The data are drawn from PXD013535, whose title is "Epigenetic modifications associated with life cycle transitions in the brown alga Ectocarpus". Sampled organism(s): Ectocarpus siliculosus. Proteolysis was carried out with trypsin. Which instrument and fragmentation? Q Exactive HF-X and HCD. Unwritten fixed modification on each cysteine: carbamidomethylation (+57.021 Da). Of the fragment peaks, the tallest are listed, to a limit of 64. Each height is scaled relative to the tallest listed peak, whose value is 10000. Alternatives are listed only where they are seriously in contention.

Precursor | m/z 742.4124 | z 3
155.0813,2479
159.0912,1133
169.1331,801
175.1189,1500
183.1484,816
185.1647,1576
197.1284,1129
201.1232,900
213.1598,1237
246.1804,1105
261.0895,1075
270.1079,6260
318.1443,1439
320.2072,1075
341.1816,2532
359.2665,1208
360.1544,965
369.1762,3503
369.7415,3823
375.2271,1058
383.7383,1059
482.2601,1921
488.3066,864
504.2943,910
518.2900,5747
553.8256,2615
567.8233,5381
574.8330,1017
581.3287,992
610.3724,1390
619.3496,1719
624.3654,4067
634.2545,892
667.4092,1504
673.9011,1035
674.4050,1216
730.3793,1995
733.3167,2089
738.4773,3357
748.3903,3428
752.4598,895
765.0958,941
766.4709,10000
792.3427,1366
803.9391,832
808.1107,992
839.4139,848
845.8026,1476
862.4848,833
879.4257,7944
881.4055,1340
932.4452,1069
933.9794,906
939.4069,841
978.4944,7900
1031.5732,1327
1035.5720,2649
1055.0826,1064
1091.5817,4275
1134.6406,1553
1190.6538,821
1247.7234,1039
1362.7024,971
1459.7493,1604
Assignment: WRKPVVPGDVLVMEMELVK - 99%
Modifications: none
Formula: C102H169N25O26S2
Mass error: +1.9 ppm
Cleavages seen: 12 of 18
Species: Ectocarpus siliculosus
Neutral mass: 2224.215 Da
Order not fixed by the main ion series: W1-V5, G8-D9, V18-K19
Identified fragments:
155.0813,2479 "int(PG)"
159.0912,1133 "immonium W"
169.1331,801 "int(PV-CO)"
175.1189,1500 "?"
183.1484,816 "?"
185.1647,1576 "int(VL-CO)"
197.1284,1129 "int(PV)"
201.1232,900 "?"
213.1598,1237 "int(VL)"
246.1804,1105 "y2+"
261.0895,1075 "int(ME)"
270.1079,6260 "int(PGD)"
318.1443,1439 "?"
320.2072,1075 "?"
341.1816,2532 "?"
359.2665,1208 "y3+"
360.1544,965 "?"
369.1762,3503 "int(VPGD)"
369.7415,3823 "?"
375.2271,1058 "b6-NH3++"
383.7383,1059 "b6++"
482.2601,1921 "int(PGDVL)"
488.3066,864 "y4+"
504.2943,910 "?"
518.2900,5747 "b9++"
553.8256,2615 "?"
567.8233,5381 "b10++"
574.8330,1017 "?"
581.3287,992 "int(PGDVLV)"
610.3724,1390 "?"
619.3496,1719 "y5+"
624.3654,4067 "b11++"
634.2545,892 "?"
667.4092,1504 "b5+"
673.9011,1035 "b12++"
674.4050,1216 "b12++ iso1"
730.3793,1995 "y13++"
733.3167,2089 "?"
738.4773,3357 "a6+"
748.3903,3428 "y6+"
752.4598,895 "?"
765.0958,941 "?"
766.4709,10000 "b6+"
792.3427,1366 "?"
803.9391,832 "b14++"
808.1107,992 "?"
839.4139,848 "?"
845.8026,1476 "?"
862.4848,833 "?"
879.4257,7944 "y7+"
881.4055,1340 "?"
932.4452,1069 "?"
933.9794,906 "b16++"
939.4069,841 "?"
978.4944,7900 "y8+"
1031.5732,1327 "?"
1035.5720,2649 "b9+"
1055.0826,1064 "?"
1091.5817,4275 "y9+"
1134.6406,1553 "b10+"
1190.6538,821 "y10+"
1247.7234,1039 "b11+"
1362.7024,971 "y12+"
1459.7493,1604 "y13+"